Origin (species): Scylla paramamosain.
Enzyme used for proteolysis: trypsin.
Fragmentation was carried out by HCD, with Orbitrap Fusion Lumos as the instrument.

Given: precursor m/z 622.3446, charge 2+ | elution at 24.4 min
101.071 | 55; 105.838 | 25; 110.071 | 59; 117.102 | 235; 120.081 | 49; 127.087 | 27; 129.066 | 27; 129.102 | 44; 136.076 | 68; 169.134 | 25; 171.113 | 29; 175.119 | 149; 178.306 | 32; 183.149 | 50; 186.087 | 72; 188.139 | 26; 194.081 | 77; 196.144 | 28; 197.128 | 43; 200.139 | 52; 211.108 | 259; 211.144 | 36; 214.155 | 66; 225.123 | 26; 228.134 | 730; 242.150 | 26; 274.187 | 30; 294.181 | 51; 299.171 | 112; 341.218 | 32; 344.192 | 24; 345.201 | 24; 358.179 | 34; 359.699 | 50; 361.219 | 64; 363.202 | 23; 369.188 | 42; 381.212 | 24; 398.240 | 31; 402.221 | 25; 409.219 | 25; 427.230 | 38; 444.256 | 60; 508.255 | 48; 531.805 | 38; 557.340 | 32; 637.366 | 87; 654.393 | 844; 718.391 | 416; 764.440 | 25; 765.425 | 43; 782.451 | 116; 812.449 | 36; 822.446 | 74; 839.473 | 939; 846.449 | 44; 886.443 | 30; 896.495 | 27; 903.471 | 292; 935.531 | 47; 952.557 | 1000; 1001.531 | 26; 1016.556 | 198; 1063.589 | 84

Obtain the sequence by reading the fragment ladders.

The neutral mass is 1242.675 Da for the 2+ precursor at m/z 622.3446.

y-ion ladder, read starting at the C-terminus, from H2O plus a proton (19.018):
y1 175.119: +156.101 = R
y2 274.187: +99.068 = V
y3 361.219: +87.032 = S
y4 508.255: +147.036 = M(+15.99)
y6 718.391: +210.136 = a gap (could be L/I + P, in either order)
y7 846.449: +128.058 = Q
y8 903.471: +57.022 = G
y9 1016.556: +113.085 = L/I
Beyond the last y ion, up to the whole peptide (MH+): 227.13 = a gap (could be A + R, or L/I + N, or Q + V, in either order)

We read the b series from the N-terminus, starting from a proton (1.007):
b2 228.134: +227.127 = a gap (could be A + R, or L/I + N, or Q + V, in either order)
b3 341.218: +113.084 = L/I
b4 398.240: +57.022 = G

That gives {227.127}LGQ{210.136}M[Oxidation]SVR; these steps do not settle the rest. Mass does not tell L from I, so L stands for either.

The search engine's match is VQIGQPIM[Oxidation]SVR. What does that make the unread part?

227.127 Da is VQ, whose residues add up to 227.127.
210.136 Da is PI, whose residues add up to 210.137.
Calculated mass 1242.675 Da; observed 1242.675 Da.

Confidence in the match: confident
Assignments: 101.071 (immonium Q) | 175.119 (y1) | 200.139 (a2) | 211.108 (b2-NH3) | 228.134 (b2) | 274.187 (y2) | 299.171 (int(QIG)) | 341.218 (b3) | 344.192 (y3-NH3) | 358.179 (int(PIM[Oxidation])) | 359.699 (y6^2+) | 361.219 (y3) | 381.212 (b4-NH3) | 398.240 (b4) | 427.230 (int(QIGQ)) | 444.256 (y4-CH4SO) | 508.255 (y4) | 557.340 (y5-CH4SO) | 654.393 (y6-CH4SO) | 718.391 (y6) | 782.451 (y7-CH4SO) | 839.473 (y8-CH4SO) | 846.449 (y7) | 886.443 (y8-NH3) | 903.471 (y8) | 952.557 (y9-CH4SO) | 1016.556 (y9)